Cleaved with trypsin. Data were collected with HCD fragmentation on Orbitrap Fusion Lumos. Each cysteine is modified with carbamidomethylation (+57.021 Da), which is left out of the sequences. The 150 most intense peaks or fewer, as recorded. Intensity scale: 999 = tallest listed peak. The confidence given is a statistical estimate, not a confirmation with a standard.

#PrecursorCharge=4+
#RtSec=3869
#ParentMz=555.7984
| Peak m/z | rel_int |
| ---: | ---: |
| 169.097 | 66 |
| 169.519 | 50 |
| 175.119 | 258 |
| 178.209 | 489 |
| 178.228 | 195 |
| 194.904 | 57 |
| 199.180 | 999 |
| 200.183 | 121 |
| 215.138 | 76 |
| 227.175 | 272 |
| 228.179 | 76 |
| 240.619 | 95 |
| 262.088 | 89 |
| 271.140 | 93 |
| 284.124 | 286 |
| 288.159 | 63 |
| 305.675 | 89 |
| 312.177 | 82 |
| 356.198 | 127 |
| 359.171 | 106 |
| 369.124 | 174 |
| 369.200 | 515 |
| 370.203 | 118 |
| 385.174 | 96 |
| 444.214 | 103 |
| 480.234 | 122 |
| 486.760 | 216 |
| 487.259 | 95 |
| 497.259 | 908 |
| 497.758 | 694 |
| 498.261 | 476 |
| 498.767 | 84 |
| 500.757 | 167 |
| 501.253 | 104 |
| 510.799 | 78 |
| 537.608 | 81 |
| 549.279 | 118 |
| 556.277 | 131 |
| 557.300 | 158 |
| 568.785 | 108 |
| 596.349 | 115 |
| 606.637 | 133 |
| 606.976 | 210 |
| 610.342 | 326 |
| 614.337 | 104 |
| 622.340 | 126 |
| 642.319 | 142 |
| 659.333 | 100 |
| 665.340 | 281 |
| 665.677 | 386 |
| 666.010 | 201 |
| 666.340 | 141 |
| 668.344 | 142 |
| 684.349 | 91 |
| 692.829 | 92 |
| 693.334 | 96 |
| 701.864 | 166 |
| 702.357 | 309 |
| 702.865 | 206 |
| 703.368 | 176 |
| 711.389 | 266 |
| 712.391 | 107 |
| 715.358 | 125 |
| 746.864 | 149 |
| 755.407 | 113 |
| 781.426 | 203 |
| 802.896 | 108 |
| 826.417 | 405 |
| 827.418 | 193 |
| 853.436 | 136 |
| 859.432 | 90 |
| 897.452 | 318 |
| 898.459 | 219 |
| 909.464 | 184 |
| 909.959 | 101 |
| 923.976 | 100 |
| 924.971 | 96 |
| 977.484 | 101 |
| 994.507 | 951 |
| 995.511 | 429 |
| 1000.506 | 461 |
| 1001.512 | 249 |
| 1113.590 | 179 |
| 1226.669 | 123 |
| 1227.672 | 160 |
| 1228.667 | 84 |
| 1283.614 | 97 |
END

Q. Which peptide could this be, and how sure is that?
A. LLFK(gg)LHSCLPADTLQGHR 99%

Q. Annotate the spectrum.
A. 175.119 y1, 312.177 y2, 369.200 y3, 497.259 y4, 610.342 y5, 305.675 y5²⁺, 711.389 y6, 356.198 y6²⁺, 826.417 y7, 897.452 y8, 994.507 y9, 802.896 y14²⁺, 923.976 y15²⁺, 665.340 y16³⁺, 227.175 b2, 1113.590 b8, 1226.669 b9, 755.407 b12²⁺, 480.234 y4-NH3, 240.619 y4-NH3²⁺, 977.484 y9-NH3, 199.180 a2, 169.097 int. PA, 215.138 int. TL, 284.124 int. PAD, 385.174 int. PADT, 200.183 a2 13C, 228.179 b2 13C, 370.203 y3 13C, 498.261 y4 13C, 665.677 y16³⁺ 13C, 666.010 y16³⁺ 13C2, 666.340 y16³⁺ 13C3, 712.391 y6 13C, 827.418 y7 13C, 898.459 y8 13C, 995.511 y9 13C, 1227.672 b9 13C, 1228.667 b9 13C2

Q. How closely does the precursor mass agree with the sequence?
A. From the calculated m/z, 555.7981, an error of +0.5 ppm follows.